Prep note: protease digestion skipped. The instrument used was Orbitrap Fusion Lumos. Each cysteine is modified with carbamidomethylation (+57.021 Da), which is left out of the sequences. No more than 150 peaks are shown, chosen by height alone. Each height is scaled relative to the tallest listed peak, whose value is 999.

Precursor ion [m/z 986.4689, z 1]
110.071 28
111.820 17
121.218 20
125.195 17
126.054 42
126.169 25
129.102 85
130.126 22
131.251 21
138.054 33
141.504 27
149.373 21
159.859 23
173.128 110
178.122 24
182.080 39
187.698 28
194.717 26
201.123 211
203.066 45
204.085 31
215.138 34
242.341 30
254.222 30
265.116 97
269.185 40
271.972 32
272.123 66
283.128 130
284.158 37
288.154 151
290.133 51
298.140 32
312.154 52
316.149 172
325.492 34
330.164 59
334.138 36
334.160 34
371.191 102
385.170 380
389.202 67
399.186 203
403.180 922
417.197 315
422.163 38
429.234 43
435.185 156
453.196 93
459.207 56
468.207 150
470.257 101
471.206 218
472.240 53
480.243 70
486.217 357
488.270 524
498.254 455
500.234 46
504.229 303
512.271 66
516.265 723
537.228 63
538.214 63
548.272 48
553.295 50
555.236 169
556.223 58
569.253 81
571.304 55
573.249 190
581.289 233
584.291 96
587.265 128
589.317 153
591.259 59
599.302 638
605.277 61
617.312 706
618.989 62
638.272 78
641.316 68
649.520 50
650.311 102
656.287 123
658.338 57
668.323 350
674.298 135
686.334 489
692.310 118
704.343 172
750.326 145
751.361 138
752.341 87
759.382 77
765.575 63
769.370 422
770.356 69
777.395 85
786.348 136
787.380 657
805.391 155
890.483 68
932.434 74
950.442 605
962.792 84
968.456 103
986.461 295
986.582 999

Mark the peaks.
182.08  y1 +Y
283.13  y2 +T
471.21  y4 +TS
584.29  y5 +I
786.35  y7 +SD
201.12  b2 +SI
288.15  b3 +S
403.18  b4 +D
516.27  b5 +I
617.31  b6 +T
704.34  b7 +S
805.39  b8 +T
265.12  y2-H2O
453.20  y4-H2O
385.17  b4-H2O
498.25  b5-H2O
599.30  b6-H2O
686.33  b7-H2O
787.38  b8-H2O
173.13  a2
488.27  a5
589.32  a6
777.40  a8
968.46  parent-H2O
986.46  parent
203.07  int(SD)
215.14  int(IT)
272.12  int(TST-H2O)
290.13  int(TST)
298.14  int(ISD-H2O)
312.15  int(DIT-H2O)
316.15  int(ISD)
330.16  int(DIT)
417.20  int(SDIT)
429.23  int(ISDI)

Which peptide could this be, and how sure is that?
SISDITSTY (firm)

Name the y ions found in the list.
y1, y2, y4, y5 and y7.

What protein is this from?
NLR family CARD domain-containing protein 4 (NLRC4, Q9NPP4, Homo sapiens), residues 479 to 487.